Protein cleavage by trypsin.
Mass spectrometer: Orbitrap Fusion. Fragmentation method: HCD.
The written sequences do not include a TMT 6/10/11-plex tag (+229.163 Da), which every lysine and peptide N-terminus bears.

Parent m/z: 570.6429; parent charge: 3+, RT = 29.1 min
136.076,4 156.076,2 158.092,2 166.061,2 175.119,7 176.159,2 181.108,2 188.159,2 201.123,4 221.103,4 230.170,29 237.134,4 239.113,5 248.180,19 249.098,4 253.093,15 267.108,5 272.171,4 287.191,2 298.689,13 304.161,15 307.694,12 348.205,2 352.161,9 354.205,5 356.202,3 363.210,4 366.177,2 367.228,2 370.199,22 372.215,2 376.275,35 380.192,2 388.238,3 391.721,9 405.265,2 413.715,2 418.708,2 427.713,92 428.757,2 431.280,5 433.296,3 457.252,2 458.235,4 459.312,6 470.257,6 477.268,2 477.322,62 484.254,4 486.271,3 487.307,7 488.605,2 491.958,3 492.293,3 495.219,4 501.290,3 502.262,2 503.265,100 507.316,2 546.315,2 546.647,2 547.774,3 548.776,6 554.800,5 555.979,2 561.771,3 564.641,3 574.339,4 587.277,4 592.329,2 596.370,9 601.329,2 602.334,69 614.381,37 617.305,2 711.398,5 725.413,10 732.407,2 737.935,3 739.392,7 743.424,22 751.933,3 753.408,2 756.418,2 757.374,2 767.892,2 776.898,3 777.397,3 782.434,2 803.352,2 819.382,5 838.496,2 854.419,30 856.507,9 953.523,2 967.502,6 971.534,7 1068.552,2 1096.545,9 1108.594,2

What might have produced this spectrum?
GTDVHDIEHTK, firm, 99%

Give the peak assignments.
| m/z | ion |
|---|---|
| 221.103 | int HT-H2O |
| 230.170 | cleaved tag |
| 237.134 | int VH |
| 239.113 | int HT |
| 249.098 | int EH-H2O |
| 253.093 | int HD |
| 267.108 | int EH |
| 287.191 | b1 |
| 298.689 | y3-H2O++ |
| 307.694 | y3++ |
| 352.161 | int DVH |
| 363.210 | y4-H2O++ |
| 366.177 | int HDI |
| 370.199 | b5++ |
| 372.215 | y4++ |
| 376.275 | y1 |
| 380.192 | int IEH |
| 388.238 | b2 |
| 418.708 | b6-H2O++ |
| 427.713 | b6++ |
| 428.757 | y5++ |
| 459.312 | y2-H2O |
| 477.268 | y6-H2O++ |
| 477.322 | y2 |
| 484.254 | b7++ |
| 486.271 | y6++ |
| 495.219 | int HDIE |
| 503.265 | b3 |
| 548.776 | b8++ |
| 554.800 | y7++ |
| 564.641 | precursor-H2O+++ |
| 574.339 | a4 |
| 596.370 | y3-H2O |
| 602.334 | b4 |
| 614.381 | y3 |
| 617.305 | b9++ |
| 711.398 | a5 |
| 725.413 | y4-H2O |
| 739.392 | b5 |
| 743.424 | y4 |
| 838.496 | y5-H2O |
| 854.419 | b6 |
| 856.507 | y5 |
| 953.523 | y6-H2O |
| 967.502 | b7 |
| 971.534 | y6 |
| 1068.552 | a8 |
| 1096.545 | b8 |
| 1108.594 | y7 |

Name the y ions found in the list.
y1, y2, y3, y4, y5, y6 and y7.

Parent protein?
nicotinamidase (Naam, Q9VDU7), residues 293 to 303.

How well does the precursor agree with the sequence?
Error -4.7 ppm vs. calculated m/z 570.6456.

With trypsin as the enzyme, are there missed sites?
No site was missed.